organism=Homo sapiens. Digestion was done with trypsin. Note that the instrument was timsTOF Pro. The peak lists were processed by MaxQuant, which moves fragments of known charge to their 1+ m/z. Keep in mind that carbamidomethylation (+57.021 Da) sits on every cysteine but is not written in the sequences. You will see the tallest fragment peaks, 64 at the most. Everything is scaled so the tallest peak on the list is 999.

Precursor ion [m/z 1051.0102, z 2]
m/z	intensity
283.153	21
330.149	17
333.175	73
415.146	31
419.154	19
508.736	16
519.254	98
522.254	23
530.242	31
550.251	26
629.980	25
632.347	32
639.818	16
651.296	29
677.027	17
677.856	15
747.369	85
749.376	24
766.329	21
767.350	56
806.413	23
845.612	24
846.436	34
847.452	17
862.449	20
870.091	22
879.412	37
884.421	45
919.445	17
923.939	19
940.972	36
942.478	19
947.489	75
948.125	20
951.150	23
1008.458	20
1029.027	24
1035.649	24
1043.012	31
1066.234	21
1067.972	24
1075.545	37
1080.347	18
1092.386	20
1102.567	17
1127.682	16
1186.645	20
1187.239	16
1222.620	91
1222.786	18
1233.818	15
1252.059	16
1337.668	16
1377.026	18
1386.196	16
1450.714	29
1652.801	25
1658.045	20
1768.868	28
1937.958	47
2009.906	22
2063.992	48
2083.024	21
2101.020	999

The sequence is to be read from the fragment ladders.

Converting the precursor at m/z 1051.0102 (2+) to neutral mass gives 2100.006 Da.

Take water plus a proton (19.018) as the start and read the y series from the C-terminus:
y(n) 333.175: +314.157 = a gap that may be K + W, or Q + W (this step gives no order)
y(n) 519.254: +186.079 = W
y(n) 632.347: +113.093 = L/I
y(n) 747.369: +115.022 = D
y(n) 846.436: +99.067 = V
y(n) 947.489: +101.053 = T
y(n) 1075.545: +128.056 = Q
y(n) 1222.620: +147.075 = F
y(n) 1450.714: +228.094 = a gap that may be D + L/I, or E + V, or M + P, or N + N (this step gives no order)
y(n) 1652.801: +202.087 = a gap that may be A + M, or T + T (this step gives no order)
Delta mass, final y ion to intact peptide (MH+): 448.21 = a stretch that the mass alone does not identify

b series, N-terminal residue first, counted from a proton (1.007):
b(n) 550.251: +549.244 = a stretch that the mass alone does not identify
b(n) 651.296: +101.045 = T
b(n) 766.329: +115.033 = D
b(n) 879.412: +113.083 = L/I

Between the cleavages of b 550.251 and y 1652.801, by the precursor mass: 101.03 = T

The steps fix <448.21>TTDLFQTVDLW<314.157>, where a mass stands for residues that they leave open. Any L could be I.

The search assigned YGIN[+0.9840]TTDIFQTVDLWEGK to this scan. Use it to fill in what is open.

448.21 Da is YGIN[+0.9840], whose residues add up to 448.196.
314.157 Da is EGK, whose residues add up to 314.159.
The whole peptide comes to 2100.005 Da, against 2100.006 measured.

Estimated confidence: confident, 98%
Annotated peaks:
y3: 333.18
y4: 519.25
y5: 632.35
y6: 747.37
y7: 846.44
y8: 947.49
y9: 1075.55
y10: 1222.62
y12: 1450.71
y14: 1652.80
y15²⁺: 884.42
y16²⁺: 940.97
y17: 1937.96
b5: 550.25
b6: 651.30
b7: 766.33
b8: 879.41
b15: 1768.87
b9-H2O: 1008.46
a5: 522.25
parent: 2101.02